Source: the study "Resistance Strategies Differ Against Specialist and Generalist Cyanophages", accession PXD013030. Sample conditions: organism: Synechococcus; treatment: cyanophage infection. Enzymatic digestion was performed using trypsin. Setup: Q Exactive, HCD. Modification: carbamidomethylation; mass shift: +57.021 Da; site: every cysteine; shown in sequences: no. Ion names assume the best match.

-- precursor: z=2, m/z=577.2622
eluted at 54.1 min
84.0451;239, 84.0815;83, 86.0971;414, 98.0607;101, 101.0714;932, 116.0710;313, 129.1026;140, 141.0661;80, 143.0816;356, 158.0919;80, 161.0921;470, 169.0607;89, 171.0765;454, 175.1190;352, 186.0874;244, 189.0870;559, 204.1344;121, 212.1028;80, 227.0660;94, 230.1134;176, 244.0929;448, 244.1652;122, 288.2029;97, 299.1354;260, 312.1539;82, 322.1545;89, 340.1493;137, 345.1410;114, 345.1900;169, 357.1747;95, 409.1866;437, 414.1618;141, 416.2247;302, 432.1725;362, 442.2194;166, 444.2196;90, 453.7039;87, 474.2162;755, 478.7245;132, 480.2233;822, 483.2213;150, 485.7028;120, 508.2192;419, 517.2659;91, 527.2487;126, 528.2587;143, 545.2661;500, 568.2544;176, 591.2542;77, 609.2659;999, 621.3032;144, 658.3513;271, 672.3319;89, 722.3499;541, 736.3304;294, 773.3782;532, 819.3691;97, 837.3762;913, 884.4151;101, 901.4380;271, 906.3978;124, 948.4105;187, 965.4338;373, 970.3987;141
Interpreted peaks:
| m/z | ion |
|---|---|
| 175.1190 | y1 +R |
| 322.1545 | y2 +M[+15.9949] |
| 409.1866 | y3 +S |
| 480.2233 | y4 +A |
| 609.2659 | y5 +E |
| 722.3499 | y6 +L |
| 837.3762 | y7 +D |
| 965.4338 | y8 +Q |
| 483.2213 | y8++ |
| 189.0870 | b2 +ST |
| 432.1725 | b4 +QD |
| 158.0919 | y1-NH3 |
| 345.1900 | y3-CH4SO |
| 416.2247 | y4-CH4SO |
| 545.2661 | y5-CH4SO |
| 591.2542 | y5-H2O |
| 658.3513 | y6-CH4SO |
| 773.3782 | y7-CH4SO |
| 819.3691 | y7-H2O |
| 901.4380 | y8-CH4SO |
| 948.4105 | y8-NH3 |
| 474.2162 | y8-H2O++ |
| 171.0765 | b2-H2O |
| 299.1354 | b3-H2O |
| 414.1618 | b4-H2O |
| 527.2487 | b5-H2O |
| 161.0921 | a2 |
| 568.2544 | parent-H2O++ |
| 212.1028 | int TQ-H2O |
| 230.1134 | int TQ |
| 244.0929 | int QD |
| 345.1410 | int TQD |
| 357.1747 | int QDL |
| 84.0451 | imm(E-H2O) |
| 86.0971 | imm(L/I) |
| 101.0714 | imm(Q) |
Rank 1: STQDLEASM[+15.9949]R
Assignment confidence: 0.99
Molecular formula: C44H76N14O20S | Mass error: +1.5 ppm | Matched intensity: 76% | Backbone bonds with an ion: 8 of 9 | Neutral mass: 1152.510 Da | Order not fixed by the main ion series: S1-T2
Another precursor seems to contribute: ANSM[+15.9949]DIAM[+15.9949]DR, 2+, precursor 578.24. Ions: b2 186.0874, y4 508.2192, y5 621.3032, y6 736.3304, y8 970.3987